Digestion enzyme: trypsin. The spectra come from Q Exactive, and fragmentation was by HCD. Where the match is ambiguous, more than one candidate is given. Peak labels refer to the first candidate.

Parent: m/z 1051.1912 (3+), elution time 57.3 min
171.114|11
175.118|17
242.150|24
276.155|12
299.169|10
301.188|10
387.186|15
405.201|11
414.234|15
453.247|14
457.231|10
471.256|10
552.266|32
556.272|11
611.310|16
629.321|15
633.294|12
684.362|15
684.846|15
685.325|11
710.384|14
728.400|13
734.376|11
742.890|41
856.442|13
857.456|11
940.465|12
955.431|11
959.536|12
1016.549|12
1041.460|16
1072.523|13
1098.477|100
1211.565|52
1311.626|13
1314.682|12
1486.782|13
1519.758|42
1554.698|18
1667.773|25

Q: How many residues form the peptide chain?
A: 30 residues.

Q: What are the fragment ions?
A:
m/z 171.114: b2
m/z 242.150: b3
m/z 276.155: y2
m/z 387.186: y3-H2O
m/z 405.201: y3
m/z 414.234: b5
m/z 453.247: b6-H2O
m/z 457.231: internal VIDE
m/z 471.256: b6
m/z 552.266: y4
m/z 611.310: b8-H2O
m/z 629.321: b8
m/z 710.384: b9-H2O
m/z 728.400: b9
m/z 856.442: b10
m/z 940.465: b11-NH3
m/z 1041.460: y8
m/z 1098.477: y9
m/z 1211.565: y10
m/z 1554.698: y13
m/z 1667.773: y14

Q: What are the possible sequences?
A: VAAATGGTVQTTVNNVIDEVLGSC(cam)ELFEEK (prob. 0.99)

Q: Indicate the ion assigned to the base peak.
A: m/z 1098.477 = y9; the last 9 residues (GSCELFEEK), charge 1+.

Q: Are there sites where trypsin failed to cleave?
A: No missed cleavages.